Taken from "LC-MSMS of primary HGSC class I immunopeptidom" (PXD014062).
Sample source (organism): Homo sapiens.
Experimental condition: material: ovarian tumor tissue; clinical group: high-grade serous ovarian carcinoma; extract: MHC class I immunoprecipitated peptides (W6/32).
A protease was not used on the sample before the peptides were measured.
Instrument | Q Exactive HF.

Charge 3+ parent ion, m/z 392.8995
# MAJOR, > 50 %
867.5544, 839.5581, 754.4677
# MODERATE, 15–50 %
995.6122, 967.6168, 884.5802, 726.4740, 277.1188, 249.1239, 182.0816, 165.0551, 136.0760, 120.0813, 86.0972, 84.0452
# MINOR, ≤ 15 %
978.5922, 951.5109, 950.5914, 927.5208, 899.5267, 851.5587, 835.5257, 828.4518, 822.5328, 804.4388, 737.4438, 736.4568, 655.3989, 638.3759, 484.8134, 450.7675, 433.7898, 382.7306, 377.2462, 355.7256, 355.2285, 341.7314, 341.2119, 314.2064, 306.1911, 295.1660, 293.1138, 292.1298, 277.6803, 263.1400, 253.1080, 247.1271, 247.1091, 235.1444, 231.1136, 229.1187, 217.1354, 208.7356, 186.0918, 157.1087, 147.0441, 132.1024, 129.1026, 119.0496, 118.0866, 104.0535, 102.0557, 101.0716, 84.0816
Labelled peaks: 182.0816 [y(1) +Y] | 277.6803 [b(4) 2+] | 655.3989 [b(5) +T] | 754.4677 [b(6) +V] | 867.5544 [b(7) +I] | 995.6122 [b(8) +Q] | 292.1298 [y(2)-H2O] | 293.1138 [y(2)-NH3] | 638.3759 [b(5)-NH3] | 736.4568 [b(6)-H2O] | 737.4438 [b(6)-NH3] | 978.5922 [b(8)-NH3] | 726.4740 [a(6)] | 839.5581 [a(7)] | 967.6168 [a(8)] | 314.2064 [internal-TVI] | 84.0452 [Q-NH3 immonium] | 86.0972 [L/I immonium] | 101.0716 [Q immonium] | 136.0760 [Y immonium]
Best candidate: RQIRTVIQY 99%
PTMs: none; Molecular formula: C52H89N17O14; Error: -0.7 ppm; Share of listed intensity explained: 62%; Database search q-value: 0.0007; Neutral mass: 1175.677 Da